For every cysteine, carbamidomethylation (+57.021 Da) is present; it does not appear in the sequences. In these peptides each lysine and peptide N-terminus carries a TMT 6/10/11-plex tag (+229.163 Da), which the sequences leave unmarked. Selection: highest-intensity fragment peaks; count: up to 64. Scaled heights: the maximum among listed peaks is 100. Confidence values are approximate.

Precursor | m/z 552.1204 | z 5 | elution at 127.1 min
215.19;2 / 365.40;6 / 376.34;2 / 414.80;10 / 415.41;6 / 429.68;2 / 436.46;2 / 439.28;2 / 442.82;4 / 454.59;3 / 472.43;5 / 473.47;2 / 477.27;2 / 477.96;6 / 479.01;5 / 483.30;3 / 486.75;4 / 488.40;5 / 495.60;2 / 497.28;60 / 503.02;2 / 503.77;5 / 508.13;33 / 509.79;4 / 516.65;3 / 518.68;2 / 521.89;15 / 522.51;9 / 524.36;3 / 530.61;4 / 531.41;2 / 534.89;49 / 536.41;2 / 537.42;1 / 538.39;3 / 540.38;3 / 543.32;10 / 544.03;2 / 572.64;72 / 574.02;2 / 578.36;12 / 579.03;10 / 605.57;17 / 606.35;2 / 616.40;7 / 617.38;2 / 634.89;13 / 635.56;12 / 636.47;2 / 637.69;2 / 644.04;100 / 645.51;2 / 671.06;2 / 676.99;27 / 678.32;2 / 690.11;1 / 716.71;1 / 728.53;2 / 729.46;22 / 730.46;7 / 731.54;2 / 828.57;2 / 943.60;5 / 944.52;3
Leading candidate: VTEGLVDVILYHQPDDKK
Certainty: very high, 99%
Runners-up: none found
Modifications: only the fixed ones
Mass error: -2.6 ppm
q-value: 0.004
Protein match: Heterogeneous nuclear ribonucleoprotein R (HNRNPR, O43390)
Position in protein: 269-286
Precursor neutral mass: 2755.566 Da
Annotated peaks: 376.34 y1, 414.80 b6 2+, 521.89 b8 2+ or y5-H2O 2+, 534.89 y9 3+, 572.64 y10 3+, 578.36 b9 2+, 605.57 y11 3+, 616.40 b4, 617.38 b4 isotope, 634.89 b10 2+, 644.04 y12 3+, 676.99 y13 3+, 729.46 b5, 730.46 b5 isotope, 828.57 b6, 943.60 b7, 944.52 b7 isotope

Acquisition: Sample: Homo sapiens. Enzyme: trypsin. Instrument and fragmentation method: Orbitrap Fusion Lumos, CID. Low-resolution MS/MS; allow 0.5 m/z on fragment masses.